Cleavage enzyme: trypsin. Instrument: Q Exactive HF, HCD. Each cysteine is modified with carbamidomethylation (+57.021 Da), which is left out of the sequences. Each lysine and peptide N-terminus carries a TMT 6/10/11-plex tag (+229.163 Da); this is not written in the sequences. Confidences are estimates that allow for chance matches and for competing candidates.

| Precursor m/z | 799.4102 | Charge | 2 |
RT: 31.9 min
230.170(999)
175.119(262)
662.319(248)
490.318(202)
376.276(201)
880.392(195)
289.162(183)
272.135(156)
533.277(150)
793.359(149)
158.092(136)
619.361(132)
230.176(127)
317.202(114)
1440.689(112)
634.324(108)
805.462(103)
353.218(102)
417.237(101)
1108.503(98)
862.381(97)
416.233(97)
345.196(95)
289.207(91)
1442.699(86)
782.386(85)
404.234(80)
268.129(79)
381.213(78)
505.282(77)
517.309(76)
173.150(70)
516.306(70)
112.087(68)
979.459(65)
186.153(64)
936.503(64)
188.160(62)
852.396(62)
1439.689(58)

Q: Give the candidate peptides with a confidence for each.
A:
#1 SSEEMSVENK (99%)

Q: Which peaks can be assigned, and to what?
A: whole tag (230.170); a1 (289.207); b1 (317.202); y1 (376.276); b2 (404.234); y2 (490.318); a3 (505.282); b3 (533.277); y3 (619.361); a4 (634.324); b4 (662.319); b5 (793.359); y5 (805.462); a6 (852.396); b6-H2O (862.381); b6 (880.392); y6 (936.503); b7 (979.459); b8 (1108.503)

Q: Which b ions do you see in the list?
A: b1, b2, b3, b4, b5, b6, b7 and b8.

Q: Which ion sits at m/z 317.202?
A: The signal at m/z 317.202 corresponds to b1, namely the first residue (S), charge 1+.